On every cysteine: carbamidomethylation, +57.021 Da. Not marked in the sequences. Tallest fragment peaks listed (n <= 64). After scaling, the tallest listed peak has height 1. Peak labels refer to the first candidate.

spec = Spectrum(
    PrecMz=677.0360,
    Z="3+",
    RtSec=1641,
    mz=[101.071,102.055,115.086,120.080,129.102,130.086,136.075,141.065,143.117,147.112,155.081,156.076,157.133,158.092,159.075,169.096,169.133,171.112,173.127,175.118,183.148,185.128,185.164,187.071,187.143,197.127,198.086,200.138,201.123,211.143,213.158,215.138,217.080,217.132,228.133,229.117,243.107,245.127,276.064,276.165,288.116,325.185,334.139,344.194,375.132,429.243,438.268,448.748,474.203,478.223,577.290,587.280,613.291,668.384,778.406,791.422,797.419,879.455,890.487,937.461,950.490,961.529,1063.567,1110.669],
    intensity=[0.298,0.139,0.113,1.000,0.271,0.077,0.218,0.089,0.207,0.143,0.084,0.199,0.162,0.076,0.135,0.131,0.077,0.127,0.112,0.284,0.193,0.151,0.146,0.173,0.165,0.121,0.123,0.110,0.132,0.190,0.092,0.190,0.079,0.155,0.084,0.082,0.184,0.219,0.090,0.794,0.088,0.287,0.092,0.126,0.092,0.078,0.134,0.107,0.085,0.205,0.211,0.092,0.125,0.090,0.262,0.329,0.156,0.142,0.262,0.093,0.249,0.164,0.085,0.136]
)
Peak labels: 175.118 y1 +R, 276.165 y2 +T, 478.223 y4 +SD, 577.290 y5 +V, 791.422 y7 +LT, 890.487 y8 +V, 961.529 y9 +A, 187.071 b2 +AD, 288.116 b3 +T, 158.092 y1-17, 613.291 b6-18, 159.075 a2, 325.185 int(PLN), 344.194 int(PFV), 438.268 int(PLNI), 120.080 Imm-F
Possible peptides: {"ADTPFVPLNIAVLTVSDTR": "confident"}
Molecular formula: C91H149N23O29
Precursor error: -1.5 ppm
Matched intensity: 40%
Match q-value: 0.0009

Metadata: Proteins were proteolysed with trypsin. Note that the data were acquired on Q Exactive HF with HCD fragmentation.